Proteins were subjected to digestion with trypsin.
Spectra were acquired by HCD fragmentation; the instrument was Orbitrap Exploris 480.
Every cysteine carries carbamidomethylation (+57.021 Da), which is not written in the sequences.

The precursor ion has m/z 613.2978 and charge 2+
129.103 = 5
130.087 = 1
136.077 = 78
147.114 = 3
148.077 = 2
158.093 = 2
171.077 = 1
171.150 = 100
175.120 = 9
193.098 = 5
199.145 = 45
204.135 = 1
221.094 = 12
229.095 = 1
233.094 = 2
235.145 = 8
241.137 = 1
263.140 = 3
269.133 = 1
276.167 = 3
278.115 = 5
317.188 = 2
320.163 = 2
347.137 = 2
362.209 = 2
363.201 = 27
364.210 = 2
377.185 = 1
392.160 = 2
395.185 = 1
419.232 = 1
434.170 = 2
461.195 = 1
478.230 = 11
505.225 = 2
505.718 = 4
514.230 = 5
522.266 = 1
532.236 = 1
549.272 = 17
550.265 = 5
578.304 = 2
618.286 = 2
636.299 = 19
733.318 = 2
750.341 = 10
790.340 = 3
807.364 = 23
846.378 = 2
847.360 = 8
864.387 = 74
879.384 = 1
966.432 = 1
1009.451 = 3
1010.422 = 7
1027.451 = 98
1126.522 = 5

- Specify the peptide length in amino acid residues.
  It has 12 residues.

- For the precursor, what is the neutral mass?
  1224.581 Da, obtained as 2 × (m/z − 1.00728).

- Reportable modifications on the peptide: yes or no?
  Negative.

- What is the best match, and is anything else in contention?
  #1 VVYGGNSADSTR [0.99]

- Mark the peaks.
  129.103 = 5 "?"
130.087 = 1 "?"
136.077 = 78 "immonium Y"
147.114 = 3 "?"
148.077 = 2 "?"
158.093 = 2 "y1-NH3"
171.077 = 1 "?"
171.150 = 100 "a2"
175.120 = 9 "y1"
193.098 = 5 "internal-YG-CO"
199.145 = 45 "b2"
204.135 = 1 "?"
221.094 = 12 "internal-YG"
229.095 = 1 "internal-GGN"
233.094 = 2 "?"
235.145 = 8 "internal-VY-CO"
241.137 = 1 "?"
263.140 = 3 "internal-VY"
269.133 = 1 "?"
276.167 = 3 "y2"
278.115 = 5 "internal-YGG"
317.188 = 2 "?"
320.163 = 2 "internal-VYG"
347.137 = 2 "?"
362.209 = 2 "b3"
363.201 = 27 "y3"
364.210 = 2 "?"
377.185 = 1 "internal-VYGG"
392.160 = 2 "internal-YGGN"
395.185 = 1 "y8-H2O²⁺"
419.232 = 1 "b4"
434.170 = 2 "?"
461.195 = 1 "?"
478.230 = 11 "y4"
505.225 = 2 "y10-H2O²⁺"
505.718 = 4 "y10-NH3²⁺"
514.230 = 5 "y10²⁺"
522.266 = 1 "?"
532.236 = 1 "y5-NH3"
549.272 = 17 "y5"
550.265 = 5 "?"
578.304 = 2 "?"
618.286 = 2 "y6-H2O"
636.299 = 19 "y6"
733.318 = 2 "y7-NH3"
750.341 = 10 "y7"
790.340 = 3 "y8-NH3"
807.364 = 23 "y8"
846.378 = 2 "?"
847.360 = 8 "y9-NH3"
864.387 = 74 "y9"
879.384 = 1 "?"
966.432 = 1 "?"
1009.451 = 3 "?"
1010.422 = 7 "y10-NH3"
1027.451 = 98 "y10"
1126.522 = 5 "y11"

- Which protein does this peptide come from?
  Low molecular mass lipoprotein PBMHPC-23 (P09338), residues 191 to 202; number of other genes with the same peptide: 3.

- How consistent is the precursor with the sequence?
  Compared with the calculated m/z (613.2940), the error amounts to +6.2 ppm.